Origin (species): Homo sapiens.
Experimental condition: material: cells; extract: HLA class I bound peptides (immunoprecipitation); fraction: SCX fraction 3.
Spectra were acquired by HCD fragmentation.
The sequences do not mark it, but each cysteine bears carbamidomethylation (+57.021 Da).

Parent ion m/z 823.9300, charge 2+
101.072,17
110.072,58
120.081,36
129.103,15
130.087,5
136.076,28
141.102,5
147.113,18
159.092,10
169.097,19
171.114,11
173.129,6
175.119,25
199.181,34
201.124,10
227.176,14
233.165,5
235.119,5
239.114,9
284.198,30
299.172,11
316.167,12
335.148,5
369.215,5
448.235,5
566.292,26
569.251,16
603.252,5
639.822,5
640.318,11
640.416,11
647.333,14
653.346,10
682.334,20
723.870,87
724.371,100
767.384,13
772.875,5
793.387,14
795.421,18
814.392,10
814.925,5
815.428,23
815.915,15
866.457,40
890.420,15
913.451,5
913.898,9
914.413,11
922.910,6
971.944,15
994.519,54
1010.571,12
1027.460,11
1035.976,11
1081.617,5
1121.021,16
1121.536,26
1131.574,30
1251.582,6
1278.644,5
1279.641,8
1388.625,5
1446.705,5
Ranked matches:
1. LSPAFHQALLSFCR	0.99
Chemical formula: C75H115N21O19S | Monoisotopic mass: 1645.8399 Da | Bond coverage: 11 of 13 | Organism: Homo sapiens | Precursor neutral mass: 1645.845 Da
Peak assignments:
mz,ion
724.37,y12++ 13C
723.87,y12++
110.07,H immonium
994.52,y8+
866.46,y7+
120.08,F immonium
1131.57,y9+
566.29,y9++
175.12,y1+
815.43,p-NH3++
682.33,y5+
169.10,int. PA
795.42,y6+
101.07,Q immonium
569.25,y4+
767.38,y13++
316.17,int. PAF
201.12,b2+
653.35,b6+
1279.64,y10+ 13C
173.13,a2+
369.22,b4+
1278.64,y10+
335.15,y2+
814.93,p-H2O++
639.82,y10++
141.10,int. PA-CO
Likely co-fragmented peptide: ILGLQVQQAEHCSIQDAQAAMR [z=3] - b2+ 227.18, b3+ 284.20, y4+ 448.24, y6+ 647.33, y8+ 890.42